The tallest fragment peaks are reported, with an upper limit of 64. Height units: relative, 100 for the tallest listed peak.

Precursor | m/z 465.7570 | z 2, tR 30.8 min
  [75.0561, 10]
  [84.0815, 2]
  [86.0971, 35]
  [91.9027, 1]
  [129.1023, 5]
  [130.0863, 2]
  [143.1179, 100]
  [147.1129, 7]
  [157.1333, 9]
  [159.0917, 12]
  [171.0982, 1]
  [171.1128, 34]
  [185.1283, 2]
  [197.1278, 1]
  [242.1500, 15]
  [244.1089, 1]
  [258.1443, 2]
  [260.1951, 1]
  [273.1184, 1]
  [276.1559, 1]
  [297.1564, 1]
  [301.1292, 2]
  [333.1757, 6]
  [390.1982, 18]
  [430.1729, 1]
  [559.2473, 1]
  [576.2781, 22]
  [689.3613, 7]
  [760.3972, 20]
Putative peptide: GIALWGGEK - 0.99
Precursor mass error: +2.6 ppm; Cleavages seen: 7 of 8; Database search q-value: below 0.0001; Protein's organism: Homo sapiens; Precursor neutral mass: 929.499 Da; Stretches of unproven order: G1-I2
Peak assignments:
84.0815 Imm-K-NH3
86.0971 Imm-L/I
129.1023 y1-H2O
130.0863 y1-NH3
143.1179 a2
147.1129 y1
157.1333 int(IA-CO)
159.0917 Imm-W
171.1128 b2
185.1283 int(IA)
242.1500 b3
244.1089 int(WG)
258.1443 y2-H2O
276.1559 y2
301.1292 int(WGG)
333.1757 y3
390.1982 y4
430.1729 int(WGGE)
559.2473 y5-NH3
576.2781 y5
689.3613 y6
760.3972 y7

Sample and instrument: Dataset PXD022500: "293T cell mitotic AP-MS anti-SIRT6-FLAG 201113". Source species: Homo sapiens. Paclitaxel-arrested 293T cells lysed, anti-FLAG immunoprecipitation, SDS-PAGE, in-gel tryptic digestion; nano-LC C18 120 min gradient, Q Exactive HF-X DDA, ion trap CID MS/MS; Sequest HT/Proteome Discoverer and SAINT scoring. Conditions of this sample: strain: HEK293T; material: cells; treatment: paclitaxel (mitotic arrest); time: mitosis; medium: DMEM with 10% fetal bovine serum; extract: anti-FLAG immunoprecipitation, in-gel digest. Digestion was done with trypsin. Ions fragmented via HCD.